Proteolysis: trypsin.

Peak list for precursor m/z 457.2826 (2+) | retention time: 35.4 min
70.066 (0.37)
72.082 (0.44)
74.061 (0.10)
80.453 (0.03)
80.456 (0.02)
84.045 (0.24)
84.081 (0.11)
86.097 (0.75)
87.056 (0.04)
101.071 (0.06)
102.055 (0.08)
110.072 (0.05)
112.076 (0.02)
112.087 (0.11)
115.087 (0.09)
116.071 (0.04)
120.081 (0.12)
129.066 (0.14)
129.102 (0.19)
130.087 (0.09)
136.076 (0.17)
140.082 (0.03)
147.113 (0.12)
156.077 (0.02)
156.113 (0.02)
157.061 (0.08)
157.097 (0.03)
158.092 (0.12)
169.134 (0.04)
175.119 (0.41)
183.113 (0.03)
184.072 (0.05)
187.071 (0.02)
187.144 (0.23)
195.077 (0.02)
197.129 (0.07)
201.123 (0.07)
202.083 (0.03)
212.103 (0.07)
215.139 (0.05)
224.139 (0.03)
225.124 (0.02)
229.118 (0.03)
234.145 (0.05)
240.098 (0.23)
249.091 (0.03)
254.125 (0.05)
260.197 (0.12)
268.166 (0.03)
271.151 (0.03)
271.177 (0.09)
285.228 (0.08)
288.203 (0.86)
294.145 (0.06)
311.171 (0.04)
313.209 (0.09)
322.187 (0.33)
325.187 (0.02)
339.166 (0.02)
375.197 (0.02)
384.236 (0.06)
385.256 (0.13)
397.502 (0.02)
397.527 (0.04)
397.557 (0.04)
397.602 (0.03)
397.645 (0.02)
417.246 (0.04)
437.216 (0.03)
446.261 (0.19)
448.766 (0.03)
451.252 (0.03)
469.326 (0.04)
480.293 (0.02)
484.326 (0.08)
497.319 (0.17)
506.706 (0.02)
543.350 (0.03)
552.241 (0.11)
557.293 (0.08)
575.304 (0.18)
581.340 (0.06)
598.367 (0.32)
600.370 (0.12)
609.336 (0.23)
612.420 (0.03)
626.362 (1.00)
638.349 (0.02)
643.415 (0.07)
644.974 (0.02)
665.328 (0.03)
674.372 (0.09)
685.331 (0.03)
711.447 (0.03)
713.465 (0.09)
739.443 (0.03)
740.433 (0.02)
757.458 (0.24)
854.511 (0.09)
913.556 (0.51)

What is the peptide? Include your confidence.
RNLLEIR
Confidence: 99%

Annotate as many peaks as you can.
b5 626.36, y2 288.20, immonium L/I 86.10, precursor 913.56, y1 175.12, a5 598.37, immonium E-H2O 84.05, y6 757.46, b5-NH3 609.34, b4 497.32, y1-NH3 158.09, immonium R-NH3 112.09, y5-H2O++ 313.21, y2-NH3 271.18, immonium E 102.06, y5 643.42, b3 384.24, b2-NH3 254.13, y3 417.25, immonium N 87.06, a4 469.33, b6 739.44, b2 271.15, a6 711.45, precursor-NH3++ 448.77, y6-NH3 740.43, b4-NH3 480.29
Another precursor seems to contribute: TLVDNDTKVPLR [z=3] - b2 215.14, y3 385.26, y4 484.33, y5 612.42, y6 713.47